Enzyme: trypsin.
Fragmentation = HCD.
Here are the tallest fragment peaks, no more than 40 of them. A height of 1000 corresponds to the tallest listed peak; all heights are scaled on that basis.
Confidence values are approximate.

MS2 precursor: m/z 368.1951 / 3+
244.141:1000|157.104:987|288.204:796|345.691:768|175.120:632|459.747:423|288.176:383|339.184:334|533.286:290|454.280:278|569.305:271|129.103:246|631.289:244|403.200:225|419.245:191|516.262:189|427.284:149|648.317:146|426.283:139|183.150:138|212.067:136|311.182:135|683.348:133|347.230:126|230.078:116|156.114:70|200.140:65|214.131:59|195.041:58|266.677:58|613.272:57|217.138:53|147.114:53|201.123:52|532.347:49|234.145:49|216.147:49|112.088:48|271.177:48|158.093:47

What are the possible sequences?
  SPLDN[Deamidated]MIRR 98%

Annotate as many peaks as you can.
112.088 -> imm R-NH3; 158.093 -> y1-NH3+; 175.120 -> y1+; 288.176 -> y4++; 339.184 -> y8+++; 345.691 -> y5++; 403.200 -> y6++; 427.284 -> y3-NH3+; 459.747 -> y7++; 516.262 -> N[Deamidated]MIR internal